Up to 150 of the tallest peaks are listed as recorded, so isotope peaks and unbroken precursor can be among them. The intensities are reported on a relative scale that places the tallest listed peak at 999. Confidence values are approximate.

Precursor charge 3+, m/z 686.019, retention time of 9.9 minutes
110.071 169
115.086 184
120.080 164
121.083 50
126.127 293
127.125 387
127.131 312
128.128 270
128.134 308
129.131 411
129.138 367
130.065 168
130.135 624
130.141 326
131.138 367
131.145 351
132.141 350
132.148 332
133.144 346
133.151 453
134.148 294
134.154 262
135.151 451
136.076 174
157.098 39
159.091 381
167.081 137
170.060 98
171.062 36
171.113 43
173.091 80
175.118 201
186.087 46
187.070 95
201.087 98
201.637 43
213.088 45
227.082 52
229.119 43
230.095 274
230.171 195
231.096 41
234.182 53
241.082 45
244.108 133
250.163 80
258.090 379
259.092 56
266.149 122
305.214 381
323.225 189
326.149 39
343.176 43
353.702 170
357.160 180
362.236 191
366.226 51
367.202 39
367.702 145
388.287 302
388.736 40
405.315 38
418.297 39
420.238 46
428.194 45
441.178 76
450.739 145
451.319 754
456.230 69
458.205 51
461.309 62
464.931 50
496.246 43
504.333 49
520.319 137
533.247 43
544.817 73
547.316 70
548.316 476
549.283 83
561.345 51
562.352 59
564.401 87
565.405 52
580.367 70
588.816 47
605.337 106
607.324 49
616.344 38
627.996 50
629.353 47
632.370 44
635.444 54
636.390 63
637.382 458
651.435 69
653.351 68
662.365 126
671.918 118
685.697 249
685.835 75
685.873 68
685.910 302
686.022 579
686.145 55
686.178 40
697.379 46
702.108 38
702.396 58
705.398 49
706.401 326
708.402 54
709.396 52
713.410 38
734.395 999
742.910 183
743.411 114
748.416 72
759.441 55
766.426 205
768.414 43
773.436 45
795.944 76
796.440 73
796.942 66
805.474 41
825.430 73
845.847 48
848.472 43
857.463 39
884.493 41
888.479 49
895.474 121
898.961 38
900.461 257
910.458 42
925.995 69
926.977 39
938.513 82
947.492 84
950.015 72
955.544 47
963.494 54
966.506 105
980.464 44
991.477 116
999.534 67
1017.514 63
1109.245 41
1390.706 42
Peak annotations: 451.319 [y1], 580.367 [y2], 637.382 [y3], 766.426 [y4], 895.474 [y5], 966.506 [y6], 362.236 [b1], 548.316 [b2], 734.395 [b3], 991.477 [b5], 562.352 [y2-H2O], 748.416 [y4-H2O], 520.319 [a2], 706.401 [a3], 686.022 [precursor^3], 357.160 [internal PC(cam)V], 428.194 [internal PC(cam)VA], 159.091 [immonium W], 305.214 [whole tag], 126.127 [reporter], 127.125 [reporter], 127.131 [reporter], 128.128 [reporter], 128.134 [reporter], 129.131 [reporter], 129.138 [reporter], 130.135 [reporter], 130.141 [reporter], 131.138 [reporter], 131.145 [reporter], 132.141 [reporter], 132.148 [reporter], 133.144 [reporter], 133.151 [reporter], 134.148 [reporter], 134.154 [reporter], 135.151 [reporter]
Top hit: (tmtpro)-GWWPC(cam)VAEEGEK(tmtpro) [very strong, 99%]
Modified residues: a TMTpro tag on the N-terminus, carbamidomethylation on C5 and a TMTpro tag on K12
Formula: C81[13C]14H140N18[15N]4O26S
Explained intensity: 56%
Bonds covered: 10 of 11
Measured neutral mass: 2055.035 Da
Order taken from the database: P4-C5

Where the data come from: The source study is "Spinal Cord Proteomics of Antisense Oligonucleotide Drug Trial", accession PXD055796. The material is from Homo sapiens. Experimental condition: run type: fraction series; material: spinal cord tissue; extract: high-pH reversed-phase peptide fraction; fraction: 87. Proteolysis: trypsin. Measured on Orbitrap Astral (HCD).